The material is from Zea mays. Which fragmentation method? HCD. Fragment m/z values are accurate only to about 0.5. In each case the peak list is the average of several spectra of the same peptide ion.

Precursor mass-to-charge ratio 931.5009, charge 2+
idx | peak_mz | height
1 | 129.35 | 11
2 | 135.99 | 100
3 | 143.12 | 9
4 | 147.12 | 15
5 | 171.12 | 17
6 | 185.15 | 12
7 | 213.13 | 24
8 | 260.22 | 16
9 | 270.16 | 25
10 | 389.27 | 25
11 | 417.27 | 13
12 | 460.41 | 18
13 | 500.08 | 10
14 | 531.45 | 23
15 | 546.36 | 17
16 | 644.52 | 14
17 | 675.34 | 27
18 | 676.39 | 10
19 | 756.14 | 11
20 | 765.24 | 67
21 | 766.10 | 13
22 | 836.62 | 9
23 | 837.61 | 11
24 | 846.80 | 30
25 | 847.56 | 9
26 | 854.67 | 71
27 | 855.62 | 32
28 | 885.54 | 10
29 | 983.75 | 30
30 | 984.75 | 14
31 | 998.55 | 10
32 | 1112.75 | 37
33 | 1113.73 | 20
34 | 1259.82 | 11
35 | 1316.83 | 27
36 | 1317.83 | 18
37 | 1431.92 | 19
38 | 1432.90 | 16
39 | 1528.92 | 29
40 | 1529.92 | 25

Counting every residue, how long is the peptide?
17 residues in total.

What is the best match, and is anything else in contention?
VAYPDGFEEPIIASILK
Confidence in the match: 99%

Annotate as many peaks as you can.
135.99	immonium Y
143.12	a2
147.12	y1
171.12	b2
260.22	y2
460.41	y4
531.45	y5
546.36	b5
644.52	y6
756.14	y14-18^2+
765.24	y14^2+
836.62	y8-18
837.61	y8-17 or y15-18^2+
846.80	y15^2+
854.67	y8
855.62	y8 isotope
983.75	y9
984.75	y9 isotope
1112.75	y10
1113.73	y10 isotope
1259.82	y11
1316.83	y12
1317.83	y12 isotope
1431.92	y13
1432.90	y13 isotope
1528.92	y14
1529.92	y14 isotope

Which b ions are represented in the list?
b2 and b5.